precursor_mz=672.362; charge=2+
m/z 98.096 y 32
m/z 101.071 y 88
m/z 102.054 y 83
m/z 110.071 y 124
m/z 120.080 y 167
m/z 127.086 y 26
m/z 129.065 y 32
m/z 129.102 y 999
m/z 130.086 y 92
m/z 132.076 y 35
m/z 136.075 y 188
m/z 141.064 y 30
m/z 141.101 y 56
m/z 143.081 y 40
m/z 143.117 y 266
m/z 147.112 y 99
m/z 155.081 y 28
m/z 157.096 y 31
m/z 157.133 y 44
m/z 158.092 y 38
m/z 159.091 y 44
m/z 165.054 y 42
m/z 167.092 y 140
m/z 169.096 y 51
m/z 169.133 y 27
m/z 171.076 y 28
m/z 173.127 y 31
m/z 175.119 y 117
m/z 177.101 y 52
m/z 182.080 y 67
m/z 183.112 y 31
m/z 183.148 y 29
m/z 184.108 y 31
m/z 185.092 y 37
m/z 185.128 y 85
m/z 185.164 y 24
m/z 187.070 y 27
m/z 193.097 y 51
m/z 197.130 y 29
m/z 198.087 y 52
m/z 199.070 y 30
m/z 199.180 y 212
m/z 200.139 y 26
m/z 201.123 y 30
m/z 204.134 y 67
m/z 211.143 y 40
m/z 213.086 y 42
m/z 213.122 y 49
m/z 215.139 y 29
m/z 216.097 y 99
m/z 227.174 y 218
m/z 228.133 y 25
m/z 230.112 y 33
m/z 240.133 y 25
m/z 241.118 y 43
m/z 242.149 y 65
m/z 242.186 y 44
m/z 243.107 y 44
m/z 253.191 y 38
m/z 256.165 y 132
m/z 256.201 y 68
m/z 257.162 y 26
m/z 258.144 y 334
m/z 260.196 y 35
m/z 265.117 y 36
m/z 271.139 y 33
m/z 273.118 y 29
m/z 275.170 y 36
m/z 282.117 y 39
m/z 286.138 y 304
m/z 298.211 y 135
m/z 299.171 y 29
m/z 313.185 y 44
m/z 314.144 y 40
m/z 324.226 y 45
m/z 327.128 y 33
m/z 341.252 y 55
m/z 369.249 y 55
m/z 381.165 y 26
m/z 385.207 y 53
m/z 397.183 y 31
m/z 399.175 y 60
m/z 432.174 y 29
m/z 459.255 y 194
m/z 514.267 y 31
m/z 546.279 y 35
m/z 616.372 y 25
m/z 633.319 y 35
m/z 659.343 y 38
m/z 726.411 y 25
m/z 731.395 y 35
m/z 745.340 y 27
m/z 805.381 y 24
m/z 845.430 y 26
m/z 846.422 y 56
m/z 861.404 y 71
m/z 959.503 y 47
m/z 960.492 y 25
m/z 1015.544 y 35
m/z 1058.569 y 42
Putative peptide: [Carbamidomethyl]-VEVLDNTQQLK
Chance of being right: 70%
Alternative assignments: none close
Neutral mass: 1342.709 Da
Assigned peaks:
147.112 → y1
260.196 → y2
731.395 → y6
846.422 → y7
959.503 → y8
1058.569 → y9
157.096 → b1
286.138 → b2
385.207 → b3
130.086 → y1-NH3
242.186 → y2-H2O
129.102 → a1
258.144 → a2
101.071 → Q immonium
102.054 → E immonium
960.492 → y8 isotope

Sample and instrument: Protein cleavage by trypsin. Fragment ions were generated by HCD.